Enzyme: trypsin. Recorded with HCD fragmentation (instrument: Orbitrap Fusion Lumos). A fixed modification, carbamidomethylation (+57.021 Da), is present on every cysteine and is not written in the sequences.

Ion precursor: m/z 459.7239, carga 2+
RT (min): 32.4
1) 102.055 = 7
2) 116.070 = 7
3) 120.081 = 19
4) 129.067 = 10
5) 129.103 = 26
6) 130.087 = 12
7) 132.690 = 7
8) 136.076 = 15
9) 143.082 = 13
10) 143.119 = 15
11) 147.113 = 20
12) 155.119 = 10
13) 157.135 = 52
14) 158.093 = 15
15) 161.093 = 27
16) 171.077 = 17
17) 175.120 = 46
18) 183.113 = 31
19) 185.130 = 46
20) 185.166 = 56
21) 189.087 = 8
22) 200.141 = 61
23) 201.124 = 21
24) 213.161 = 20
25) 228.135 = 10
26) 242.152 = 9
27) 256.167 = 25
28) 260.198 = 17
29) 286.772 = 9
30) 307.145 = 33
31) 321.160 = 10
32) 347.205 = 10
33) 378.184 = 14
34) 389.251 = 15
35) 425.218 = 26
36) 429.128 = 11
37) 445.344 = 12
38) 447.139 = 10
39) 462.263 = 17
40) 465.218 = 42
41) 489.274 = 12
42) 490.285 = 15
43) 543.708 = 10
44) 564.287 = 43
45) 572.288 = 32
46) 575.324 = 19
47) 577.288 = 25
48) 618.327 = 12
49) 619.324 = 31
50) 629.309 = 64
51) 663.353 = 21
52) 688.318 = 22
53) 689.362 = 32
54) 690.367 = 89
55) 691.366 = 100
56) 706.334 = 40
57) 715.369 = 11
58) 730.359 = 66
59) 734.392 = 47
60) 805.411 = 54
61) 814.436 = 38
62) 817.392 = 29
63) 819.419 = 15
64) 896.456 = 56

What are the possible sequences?
TSTGFSYR - confident

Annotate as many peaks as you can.
y1+ 175.120 | y3+ 425.218 | y4+ 572.288 | y5+ 629.309 | y6+ 730.359 | y7+ 817.392 | b2+ 189.087 | y1-NH3+ 158.093 | y2-NH3+ 321.160 | b2-H2O+ 171.077 | a2+ 161.093 | F immonium 120.081 | Y immonium 136.076
Probable second peptide in the scan: LAAVVSACK, charge 2, m/z 459.76; its peaks: y1+ 147.113 | b2+ 185.130 | b3+ 256.167 | y2+ 307.145 | y3+ 378.184 | y4+ 465.218 | y5+ 564.287 | y6+ 663.353 | y7+ 734.392